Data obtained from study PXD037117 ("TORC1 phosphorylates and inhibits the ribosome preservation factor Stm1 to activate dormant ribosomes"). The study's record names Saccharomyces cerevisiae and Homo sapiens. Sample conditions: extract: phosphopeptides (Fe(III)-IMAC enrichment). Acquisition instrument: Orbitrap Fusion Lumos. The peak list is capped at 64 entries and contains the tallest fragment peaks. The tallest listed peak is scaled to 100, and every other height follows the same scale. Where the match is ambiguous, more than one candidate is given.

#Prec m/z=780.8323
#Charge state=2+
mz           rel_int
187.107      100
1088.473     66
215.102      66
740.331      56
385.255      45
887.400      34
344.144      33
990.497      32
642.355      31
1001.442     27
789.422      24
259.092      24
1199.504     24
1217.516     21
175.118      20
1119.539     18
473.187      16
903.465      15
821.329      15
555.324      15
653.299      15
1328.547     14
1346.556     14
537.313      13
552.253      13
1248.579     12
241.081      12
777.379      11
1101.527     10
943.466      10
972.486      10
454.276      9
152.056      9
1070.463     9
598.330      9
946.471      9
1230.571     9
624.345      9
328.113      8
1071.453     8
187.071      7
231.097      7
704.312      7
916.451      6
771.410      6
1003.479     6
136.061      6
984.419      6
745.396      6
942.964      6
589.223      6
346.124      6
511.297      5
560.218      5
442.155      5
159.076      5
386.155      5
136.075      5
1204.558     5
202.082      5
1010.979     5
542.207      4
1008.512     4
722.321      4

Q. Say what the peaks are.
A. 175.118 (y1), 385.255 (y3), 552.253 (y4), 653.299 (y5), 740.331 (y6), 887.400 (y7), 1001.442 (y8), 1088.473 (y9), 1217.516 (y10), 1346.556 (y11), 215.102 (b2), 344.144 (b3), 473.187 (b4), 560.218 (b5), 821.329 (b7), 454.276 (y4-H3PO4), 555.324 (y5-H3PO4), 642.355 (y6-H3PO4), 722.321 (y6-H2O), 789.422 (y7-H3PO4), 903.465 (y8-H3PO4), 984.419 (y8-NH3), 990.497 (y9-H3PO4), 1070.463 (y9-H2O), 1071.453 (y9-NH3), 1119.539 (y10-H3PO4), 1199.504 (y10-H2O), 1248.579 (y11-H3PO4), 1328.547 (y11-H2O), 542.207 (b5-H2O), 187.107 (a2), 202.082 (SN internal), 231.097 (EE-CO internal), 241.081 (EE-H2O internal), 259.092 (EE internal), 328.113 (EES-H2O internal), 346.124 (EES internal)

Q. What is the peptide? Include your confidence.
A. DVEESNFSTS[+79.9663]PLR (99%)

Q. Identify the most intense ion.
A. m/z 187.107 is labelled a2, which refers to the first 2 residues (DV), charge 1+, minus CO.

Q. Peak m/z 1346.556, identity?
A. You are looking at y11 at m/z 1346.556, which corresponds to the last 11 residues (EESNFSTSPLR), charge 1+.